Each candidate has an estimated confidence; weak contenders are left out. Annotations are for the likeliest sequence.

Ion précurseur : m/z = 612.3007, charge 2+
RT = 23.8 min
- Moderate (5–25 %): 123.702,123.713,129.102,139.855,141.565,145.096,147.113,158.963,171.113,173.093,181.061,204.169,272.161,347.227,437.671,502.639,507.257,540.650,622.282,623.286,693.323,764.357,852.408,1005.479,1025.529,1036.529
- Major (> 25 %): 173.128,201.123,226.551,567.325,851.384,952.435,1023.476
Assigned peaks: 129.102 y1-H2O, 145.096 AT-CO internal, 147.113 y1, 173.093 AT internal, 173.128 a2, 201.123 b2, 272.161 b3, 347.227 y3, 507.257 y4, 622.282 y5, 693.323 y6, 764.357 y7, 851.384 y8, 952.435 y9, 1005.479 y10-H2O, 1023.476 y10
Suggested sequence: SLATSAADC[Carbamidomethyl]TVK
Confidence: 0.99
Lower-ranked matches: none
Mods: carbamidomethylation on C9
Elemental formula: C49H86N14O20S
Calculated monoisotopic mass: 1222.5864 Da
Precursor mass error: +0.4 ppm
Intensity explained: 64%
Backbone bonds with an ion: 9 of 11
From protein: Anaphase-promoting complex subunit 4-like WD40 domain-containing protein (FOMPIDRAFT_1023695, S8FGL1)
Protein positions: 245-256
Order taken from the database: S1-L2, T10-V11

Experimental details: The sample under study is from Fomitopsis pinicola. The peptides come from proteins digested with trypsin. Data acquired on Orbitrap Exploris 480.